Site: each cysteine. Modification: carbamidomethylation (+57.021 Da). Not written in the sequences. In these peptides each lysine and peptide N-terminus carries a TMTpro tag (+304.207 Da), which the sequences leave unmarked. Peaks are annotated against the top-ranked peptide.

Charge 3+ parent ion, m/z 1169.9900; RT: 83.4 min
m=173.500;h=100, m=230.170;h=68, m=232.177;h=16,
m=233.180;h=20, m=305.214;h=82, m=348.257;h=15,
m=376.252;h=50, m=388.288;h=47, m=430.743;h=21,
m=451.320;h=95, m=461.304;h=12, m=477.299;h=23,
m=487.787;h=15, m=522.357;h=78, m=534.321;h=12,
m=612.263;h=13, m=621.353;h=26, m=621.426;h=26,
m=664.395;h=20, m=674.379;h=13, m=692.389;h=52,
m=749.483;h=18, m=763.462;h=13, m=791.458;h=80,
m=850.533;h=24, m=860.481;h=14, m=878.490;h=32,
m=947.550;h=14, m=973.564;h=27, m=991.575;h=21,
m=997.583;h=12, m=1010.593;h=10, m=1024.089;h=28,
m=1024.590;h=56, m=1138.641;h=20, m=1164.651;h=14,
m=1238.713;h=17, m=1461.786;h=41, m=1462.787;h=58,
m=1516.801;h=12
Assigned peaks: y1 at 451.320; y2 at 522.357; y3 at 621.426; y4 at 749.483; y5 at 850.533; y11 at 1461.786; y12(2+) at 947.550; b1 at 376.252; b2 at 477.299; b3 at 534.321; b4 at 621.353; b5 at 692.389; b6 at 791.458; b7 at 878.490; b8 at 991.575; b9 at 1138.641; b14(2+) at 1024.089; b5-18 at 674.379; b7-18 at 860.481; b8-18 at 973.564; a1 at 348.257; a5 at 664.395; a6 at 763.462; PGAEEQ internal at 612.263; tag ion at 305.214; b14(2+) 13C at 1024.590; y11 13C at 1462.787
Proposed sequence: ATGSAVSIFVYDVKPGAEEQTQVAK
Posterior probability: 0.99
Modifications: only the fixed ones; Chemical formula: C139[13C]21H258N32[15N]6O48; Monoisotopic mass: 3506.9442 Da; Mass error: +1.1 ppm; Share of listed intensity explained: 72%; Bonds covered: 16 of 24; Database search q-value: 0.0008

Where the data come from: The biological source of the sample is Rattus norvegicus. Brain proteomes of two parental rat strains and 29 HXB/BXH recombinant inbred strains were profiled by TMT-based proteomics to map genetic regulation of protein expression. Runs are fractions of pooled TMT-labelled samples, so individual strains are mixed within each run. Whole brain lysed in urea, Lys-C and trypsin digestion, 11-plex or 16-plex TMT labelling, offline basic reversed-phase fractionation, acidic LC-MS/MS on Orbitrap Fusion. Protease used: trypsin. The peptide ions were fragmented by HCD; the mass spectrometer was Orbitrap Fusion.